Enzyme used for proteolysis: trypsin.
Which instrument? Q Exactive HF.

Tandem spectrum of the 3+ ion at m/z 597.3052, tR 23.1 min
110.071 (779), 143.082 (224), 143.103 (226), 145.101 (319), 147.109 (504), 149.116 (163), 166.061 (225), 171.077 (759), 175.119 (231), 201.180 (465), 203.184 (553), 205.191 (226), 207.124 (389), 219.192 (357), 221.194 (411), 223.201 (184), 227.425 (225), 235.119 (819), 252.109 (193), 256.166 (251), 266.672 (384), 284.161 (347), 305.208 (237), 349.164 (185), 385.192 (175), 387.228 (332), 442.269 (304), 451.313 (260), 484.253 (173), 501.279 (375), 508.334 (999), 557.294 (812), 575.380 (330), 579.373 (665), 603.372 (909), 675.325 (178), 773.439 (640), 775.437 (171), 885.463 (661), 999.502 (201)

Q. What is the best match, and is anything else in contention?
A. [iTRAQ8plex]-HDPHNPLC[Propionamide]PGATR
Confidence in the match: 90%

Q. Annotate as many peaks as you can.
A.
175.12  y1
501.28  y5
675.33  y6
885.46  y8
999.50  y9
442.27  b1
557.29  b2
484.25  y5-NH3
349.16  PHN internal
385.19  PLC[Propionamide] internal
110.07  immonium H

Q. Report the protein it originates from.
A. Galactose-1-phosphate uridylyltransferase (GALT, A0A8C2QVD4), residues 49 to 61.